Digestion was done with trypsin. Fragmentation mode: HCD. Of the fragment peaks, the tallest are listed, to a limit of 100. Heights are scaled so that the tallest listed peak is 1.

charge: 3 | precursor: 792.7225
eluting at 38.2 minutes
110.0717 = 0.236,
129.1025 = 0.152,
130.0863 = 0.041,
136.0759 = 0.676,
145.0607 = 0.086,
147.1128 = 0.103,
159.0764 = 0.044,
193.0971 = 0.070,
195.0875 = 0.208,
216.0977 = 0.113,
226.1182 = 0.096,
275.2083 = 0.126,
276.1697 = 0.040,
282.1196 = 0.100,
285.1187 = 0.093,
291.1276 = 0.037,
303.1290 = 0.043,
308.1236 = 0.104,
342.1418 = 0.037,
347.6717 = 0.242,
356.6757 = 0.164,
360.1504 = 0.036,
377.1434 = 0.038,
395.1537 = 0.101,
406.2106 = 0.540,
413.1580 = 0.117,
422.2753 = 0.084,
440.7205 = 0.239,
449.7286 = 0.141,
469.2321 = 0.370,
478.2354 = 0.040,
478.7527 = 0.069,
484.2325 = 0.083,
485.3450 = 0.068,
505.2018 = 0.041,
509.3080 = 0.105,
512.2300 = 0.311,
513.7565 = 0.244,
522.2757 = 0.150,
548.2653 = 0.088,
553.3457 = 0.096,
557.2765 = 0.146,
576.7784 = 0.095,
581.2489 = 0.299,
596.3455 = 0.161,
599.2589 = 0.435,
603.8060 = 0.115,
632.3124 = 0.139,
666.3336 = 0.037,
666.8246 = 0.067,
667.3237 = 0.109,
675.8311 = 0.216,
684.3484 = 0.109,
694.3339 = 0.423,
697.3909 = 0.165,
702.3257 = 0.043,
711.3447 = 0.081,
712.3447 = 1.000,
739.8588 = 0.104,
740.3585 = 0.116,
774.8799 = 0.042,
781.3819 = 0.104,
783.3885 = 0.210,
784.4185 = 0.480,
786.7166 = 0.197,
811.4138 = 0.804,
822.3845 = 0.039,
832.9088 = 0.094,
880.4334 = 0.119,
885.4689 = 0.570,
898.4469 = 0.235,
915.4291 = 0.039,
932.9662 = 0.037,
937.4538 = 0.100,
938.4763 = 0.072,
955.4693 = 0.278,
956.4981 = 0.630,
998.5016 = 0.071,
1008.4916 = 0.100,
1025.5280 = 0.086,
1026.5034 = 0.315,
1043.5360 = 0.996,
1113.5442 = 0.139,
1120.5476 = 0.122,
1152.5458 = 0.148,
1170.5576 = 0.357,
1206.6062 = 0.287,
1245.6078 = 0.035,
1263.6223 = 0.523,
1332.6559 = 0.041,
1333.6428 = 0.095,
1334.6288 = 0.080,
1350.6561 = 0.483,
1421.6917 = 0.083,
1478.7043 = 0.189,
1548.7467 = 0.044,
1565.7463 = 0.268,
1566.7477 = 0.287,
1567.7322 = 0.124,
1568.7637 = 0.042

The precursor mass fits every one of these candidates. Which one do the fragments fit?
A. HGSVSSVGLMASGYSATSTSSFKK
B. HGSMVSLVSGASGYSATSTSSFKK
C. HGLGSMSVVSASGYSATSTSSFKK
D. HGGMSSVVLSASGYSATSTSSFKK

Answer: B
b and y ions matched to peaks: 32 for A, 44 for B, 30 for C and 31 for D.

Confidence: firm
Ion assignments: 147.1128 -> y1; 275.2083 -> y2; 422.2753 -> y3; 509.3080 -> y4; 596.3455 -> y5; 697.3909 -> y6; 784.4185 -> y7; 885.4689 -> y8; 956.4981 -> y9; 478.7527 -> y9^2; 1043.5360 -> y10; 522.2757 -> y10^2; 1206.6062 -> y11; 603.8060 -> y11^2; 1263.6223 -> y12; 632.3124 -> y12^2; 1350.6561 -> y13; 675.8311 -> y13^2; 1421.6917 -> y14; 711.3447 -> y14^2; 1478.7043 -> y15; 739.8588 -> y15^2; 1565.7463 -> y16; 832.9088 -> y17^2; 932.9662 -> y19^2; 195.0875 -> b2; 282.1196 -> b3; 413.1580 -> b4; 512.2300 -> b5; 599.2589 -> b6; 712.3447 -> b7; 356.6757 -> b7^2; 811.4138 -> b8; 406.2106 -> b8^2; 898.4469 -> b9; 449.7286 -> b9^2; 955.4693 -> b10; 478.2354 -> b10^2; 1026.5034 -> b11; 513.7565 -> b11^2; 1113.5442 -> b12; 557.2765 -> b12^2; 1170.5576 -> b13; 667.3237 -> b14^2; 129.1025 -> y1-18; 130.0863 -> y1-17; 1025.5280 -> y10-18; 1245.6078 -> y12-18; 1332.6559 -> y13-18; 666.8246 -> y13-18^2; 395.1537 -> b4-18; 581.2489 -> b6-18; 291.1276 -> b6-18^2; 694.3339 -> b7-18; 347.6717 -> b7-18^2; 880.4334 -> b9-18; 440.7205 -> b9-18^2; 937.4538 -> b10-18; 469.2321 -> b10-18^2; 1008.4916 -> b11-18; 548.2653 -> b12-18^2; 1152.5458 -> b13-18; 576.7784 -> b13-18^2; 484.2325 -> a5; 684.3484 -> a7; 786.7166 -> p-18^3; 145.0607 -> internal GS; 159.0764 -> internal AS; 216.0977 -> internal SGA; 276.1697 -> internal FK; 303.1290 -> internal SGAS; 308.1236 -> internal SGY; 110.0717 -> Imm-H; 136.0759 -> Imm-Y; 740.3585 -> y15^2 isotope; 1566.7477 -> y16 isotope